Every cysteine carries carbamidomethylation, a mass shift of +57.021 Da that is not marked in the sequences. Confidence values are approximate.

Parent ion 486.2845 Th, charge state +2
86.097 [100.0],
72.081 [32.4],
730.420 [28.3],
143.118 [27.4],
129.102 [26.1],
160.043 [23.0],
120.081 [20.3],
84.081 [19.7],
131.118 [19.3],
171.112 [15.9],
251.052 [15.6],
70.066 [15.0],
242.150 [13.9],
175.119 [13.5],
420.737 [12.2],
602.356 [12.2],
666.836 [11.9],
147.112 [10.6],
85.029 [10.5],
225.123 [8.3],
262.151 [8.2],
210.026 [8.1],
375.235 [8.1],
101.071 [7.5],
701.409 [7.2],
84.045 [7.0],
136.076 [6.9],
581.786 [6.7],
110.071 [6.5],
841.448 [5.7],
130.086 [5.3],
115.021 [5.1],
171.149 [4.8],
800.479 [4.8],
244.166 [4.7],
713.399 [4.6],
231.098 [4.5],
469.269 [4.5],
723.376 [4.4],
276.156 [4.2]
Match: LQQNLLSR [confident]
Modifications: none | Elemental formula: C41H74N14O13 | Calculated monoisotopic mass: 970.5560 Da | Matched intensity: 41% | Bonds covered: 5 of 7 | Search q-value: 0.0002
Assignments: y1 +R at 175.119, y2 +S at 262.151, y3 +L at 375.235, y5 +NL at 602.356, y6 +Q at 730.420, b2 +LQ at 242.150, y6-NH3 at 713.399, y7-NH3 at 841.448, y7-H2O++ at 420.737, b2-NH3 at 225.123, Q-NH3 immonium at 84.045, L/I immonium at 86.097, Q immonium at 101.071

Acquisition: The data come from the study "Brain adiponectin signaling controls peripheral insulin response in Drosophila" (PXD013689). Source species: Drosophila melanogaster. Anti-Myc µMACS immunoprecipitation from whole larval lysate, SDS elution, trypsin digestion, nanoLC-MS/MS on EASY-nLC 1000 with Q Exactive Plus; Mascot/Proline identification, spectral-count quantification with an edgeR negative-binomial test. The sample was digested using trypsin.